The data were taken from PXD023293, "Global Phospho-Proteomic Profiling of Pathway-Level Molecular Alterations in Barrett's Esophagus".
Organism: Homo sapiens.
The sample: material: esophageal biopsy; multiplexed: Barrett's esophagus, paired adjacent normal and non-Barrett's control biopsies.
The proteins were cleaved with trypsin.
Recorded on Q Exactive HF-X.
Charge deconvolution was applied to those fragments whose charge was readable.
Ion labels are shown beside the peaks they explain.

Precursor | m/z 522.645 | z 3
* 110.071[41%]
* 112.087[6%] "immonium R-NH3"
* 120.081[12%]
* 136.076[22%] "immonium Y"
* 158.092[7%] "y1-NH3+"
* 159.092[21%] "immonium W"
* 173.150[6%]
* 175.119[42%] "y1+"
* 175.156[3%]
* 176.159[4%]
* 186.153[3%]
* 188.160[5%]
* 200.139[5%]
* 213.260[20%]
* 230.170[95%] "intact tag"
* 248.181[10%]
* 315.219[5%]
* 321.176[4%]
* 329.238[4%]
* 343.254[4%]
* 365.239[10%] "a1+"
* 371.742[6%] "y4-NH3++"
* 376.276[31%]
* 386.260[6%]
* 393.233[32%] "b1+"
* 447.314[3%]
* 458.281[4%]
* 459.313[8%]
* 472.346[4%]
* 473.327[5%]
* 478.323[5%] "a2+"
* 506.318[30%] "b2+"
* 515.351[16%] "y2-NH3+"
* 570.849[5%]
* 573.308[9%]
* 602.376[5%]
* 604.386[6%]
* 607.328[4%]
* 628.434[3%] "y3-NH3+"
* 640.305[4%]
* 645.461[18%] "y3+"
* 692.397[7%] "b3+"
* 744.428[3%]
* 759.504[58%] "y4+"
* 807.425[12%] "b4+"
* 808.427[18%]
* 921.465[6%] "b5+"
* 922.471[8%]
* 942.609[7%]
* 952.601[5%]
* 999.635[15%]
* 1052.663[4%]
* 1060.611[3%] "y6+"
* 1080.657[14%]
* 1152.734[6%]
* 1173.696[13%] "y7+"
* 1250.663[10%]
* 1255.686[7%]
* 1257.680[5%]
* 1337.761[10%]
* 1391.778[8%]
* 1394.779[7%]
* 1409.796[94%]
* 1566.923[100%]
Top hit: (tmt)-YLWN(deam)NIK(tmt)R (prob. 99%)
Modifications: a TMT 6/10/11-plex tag on the N-terminus, deamidation on N4 and a TMT 6/10/11-plex tag on K7 | Intensity explained: 43% | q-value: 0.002 | Organism: Homo sapiens | Observed mass: 1564.913 Da